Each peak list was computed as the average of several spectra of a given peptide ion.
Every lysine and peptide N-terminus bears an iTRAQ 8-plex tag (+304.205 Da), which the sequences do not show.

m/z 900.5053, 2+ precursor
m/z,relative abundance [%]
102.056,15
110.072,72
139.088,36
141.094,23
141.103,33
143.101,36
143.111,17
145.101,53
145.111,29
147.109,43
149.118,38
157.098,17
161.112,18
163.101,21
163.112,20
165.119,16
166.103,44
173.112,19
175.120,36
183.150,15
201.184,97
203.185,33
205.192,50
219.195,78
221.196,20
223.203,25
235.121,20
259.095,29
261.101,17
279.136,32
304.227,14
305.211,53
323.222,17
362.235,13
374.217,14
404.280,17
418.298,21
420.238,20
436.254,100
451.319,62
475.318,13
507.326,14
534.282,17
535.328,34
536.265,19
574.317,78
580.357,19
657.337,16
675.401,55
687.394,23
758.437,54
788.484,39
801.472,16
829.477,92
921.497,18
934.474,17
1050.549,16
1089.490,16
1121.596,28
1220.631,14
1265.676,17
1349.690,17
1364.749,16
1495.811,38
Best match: MVGSIEEAVEK - very strong, 99%
PTMs: only the fixed ones; Theoretical neutral mass: 1798.9960 Da; Protein match: ATP synthase subunit beta (atpD, P0ABB4); Protein positions: 446-456; Taxon: Escherichia coli
Annotation: 102.056: imm(E); 305.211: tag ion; 436.254: b1; 451.319: y1; 507.326: a2; 535.328: b2; 574.317: b3-H2O; 580.357: y2; 921.497: b6; 1050.549: b7; 1121.596: b8; 1220.631: b9; 1265.676: y9; 1349.690: b10; 1364.749: y10

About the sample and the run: Material from Escherichia coli was analysed. MS2 fragmentation method: HCD.